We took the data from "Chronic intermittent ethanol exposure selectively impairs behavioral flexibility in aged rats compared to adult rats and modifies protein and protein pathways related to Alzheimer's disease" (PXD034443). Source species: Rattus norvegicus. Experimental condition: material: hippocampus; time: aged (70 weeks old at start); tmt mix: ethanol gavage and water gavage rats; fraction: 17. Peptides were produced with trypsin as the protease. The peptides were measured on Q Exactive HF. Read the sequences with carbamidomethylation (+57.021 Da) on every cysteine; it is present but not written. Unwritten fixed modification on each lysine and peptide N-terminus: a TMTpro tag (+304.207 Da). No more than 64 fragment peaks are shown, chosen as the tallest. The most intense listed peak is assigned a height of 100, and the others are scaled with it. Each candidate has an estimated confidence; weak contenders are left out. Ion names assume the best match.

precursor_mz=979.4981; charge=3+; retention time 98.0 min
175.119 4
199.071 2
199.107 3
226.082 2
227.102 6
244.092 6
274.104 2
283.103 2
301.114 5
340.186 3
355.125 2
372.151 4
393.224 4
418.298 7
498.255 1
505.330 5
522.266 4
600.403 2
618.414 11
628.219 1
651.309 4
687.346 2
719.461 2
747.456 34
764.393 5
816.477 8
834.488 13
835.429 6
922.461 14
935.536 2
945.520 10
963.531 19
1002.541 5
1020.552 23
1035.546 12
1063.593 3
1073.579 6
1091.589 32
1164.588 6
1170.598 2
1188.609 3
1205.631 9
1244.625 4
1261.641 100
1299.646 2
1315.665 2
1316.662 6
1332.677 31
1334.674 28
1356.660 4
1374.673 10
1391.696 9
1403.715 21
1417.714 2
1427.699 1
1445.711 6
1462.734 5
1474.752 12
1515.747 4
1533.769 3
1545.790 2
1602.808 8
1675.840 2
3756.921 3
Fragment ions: 175.12: y1, 393.22: y3, 522.27: y4, 651.31: y5, 764.39: y6, 835.43: y7, 922.46: y8, 1035.55: y9, 1164.59: y10, 1261.64: y11, 1332.68: y12, 1403.72: y13, 1474.75: y14, 1545.79: y15, 1602.81: y16, 418.30: b1, 505.33: b2, 618.41: b3, 747.46: b4, 834.49: b5, 963.53: b6, 1020.55: b7, 1091.59: b8, 1205.63: b9, 1334.67: b10, 1391.70: b11, 1462.73: b12, 1533.77: b13, 1675.84: b15, 1244.63: y11-NH3, 600.40: b3-H2O, 816.48: b5-H2O, 945.52: b6-H2O, 1002.54: b7-H2O, 1073.58: b8-H2O, 1188.61: b9-NH3, 1316.66: b10-H2O, 1374.67: b11-NH3, 1445.71: b12-NH3, 1515.75: b13-H2O, 719.46: a4, 935.54: a6, 1063.59: a8, 199.11: int. PE-CO, 226.08: int. NE-H2O, 227.10: int. PE, 244.09: int. NE, 274.10: int. SEG, 283.10: int. NEG-H2O, 301.11: int. NEG, 340.19: int. PEL, 372.15: int. EGAN, 498.26: int. PELSA
Leading candidate: LSLESEGANEGAAAAPELSALEEAFR
ID confidence: 99%
Modifications: only the fixed ones; Chemical formula: C120[13C]7H203N31[15N]2O46; Precursor mass error: -0.4 ppm; Intensity explained: 96%; Protein match: Tubulin polymerization-promoting protein (Tppp, D3ZQL7); Protein positions: 30-55; Protein's organism: Rattus norvegicus; Neutral mass: 2935.472 Da; Residues whose order the peaks leave open: A24-F25